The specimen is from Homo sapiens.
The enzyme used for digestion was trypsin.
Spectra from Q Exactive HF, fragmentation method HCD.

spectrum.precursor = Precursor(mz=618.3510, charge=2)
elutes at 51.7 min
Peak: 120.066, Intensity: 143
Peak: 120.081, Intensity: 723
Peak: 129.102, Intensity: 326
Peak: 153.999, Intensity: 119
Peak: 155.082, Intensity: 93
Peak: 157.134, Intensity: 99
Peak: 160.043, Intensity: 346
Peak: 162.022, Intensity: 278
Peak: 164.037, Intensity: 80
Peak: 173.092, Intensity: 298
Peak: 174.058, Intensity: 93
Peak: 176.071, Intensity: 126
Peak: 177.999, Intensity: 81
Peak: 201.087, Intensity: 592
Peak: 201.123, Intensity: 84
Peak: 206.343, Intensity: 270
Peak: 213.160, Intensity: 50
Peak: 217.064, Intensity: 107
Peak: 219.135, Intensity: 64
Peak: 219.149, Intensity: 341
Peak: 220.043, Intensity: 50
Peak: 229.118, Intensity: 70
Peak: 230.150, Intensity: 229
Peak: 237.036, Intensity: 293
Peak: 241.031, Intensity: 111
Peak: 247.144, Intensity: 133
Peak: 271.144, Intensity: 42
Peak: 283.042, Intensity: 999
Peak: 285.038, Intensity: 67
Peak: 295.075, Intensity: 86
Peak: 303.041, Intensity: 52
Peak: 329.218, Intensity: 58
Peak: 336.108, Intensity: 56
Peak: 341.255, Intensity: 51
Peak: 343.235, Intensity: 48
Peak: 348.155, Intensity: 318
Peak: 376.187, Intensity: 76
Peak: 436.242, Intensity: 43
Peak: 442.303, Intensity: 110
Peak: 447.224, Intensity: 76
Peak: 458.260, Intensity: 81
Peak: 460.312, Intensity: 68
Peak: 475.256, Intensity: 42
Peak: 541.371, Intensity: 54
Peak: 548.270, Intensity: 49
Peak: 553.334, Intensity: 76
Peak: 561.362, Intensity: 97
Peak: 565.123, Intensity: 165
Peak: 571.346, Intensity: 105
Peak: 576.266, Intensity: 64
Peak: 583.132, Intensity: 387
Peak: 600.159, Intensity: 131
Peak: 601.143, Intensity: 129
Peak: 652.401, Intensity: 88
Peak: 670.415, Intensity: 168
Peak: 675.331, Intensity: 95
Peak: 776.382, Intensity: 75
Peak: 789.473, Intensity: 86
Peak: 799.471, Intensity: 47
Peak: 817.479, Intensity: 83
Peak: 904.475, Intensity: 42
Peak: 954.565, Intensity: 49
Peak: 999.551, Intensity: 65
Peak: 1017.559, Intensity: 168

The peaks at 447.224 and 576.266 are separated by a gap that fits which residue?
A difference of 129.042 is observed; it matches glutamate (E), residue mass 129.043.

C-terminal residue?
That is threonine (T).

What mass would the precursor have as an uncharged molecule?
1234.687 Da, found by subtracting 1.00728 from the m/z and multiplying the difference by 2.

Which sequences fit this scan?
AEFVEVTKLVT
Certainty: 99%

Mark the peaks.
ion	m/z
y1	120.07
Imm-F	120.08
a2	173.09
b2	201.09
y2-18	201.12
y2	219.14
int. VTK	329.22
int. KLV	341.26
int. TKL	343.24
b3	348.16
int. EFV	376.19
y4-18	442.30
b4	447.22
int. EVTK	458.26
y4	460.31
int. FVEV	475.26
a5	548.27
y5	561.36
b5	576.27
b6	675.33
b7	776.38
y7	789.47
b8	904.48
b9-18	999.55
b9	1017.56

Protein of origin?
Albumin (ALB, P02769, Bos taurus), residues 249 to 259.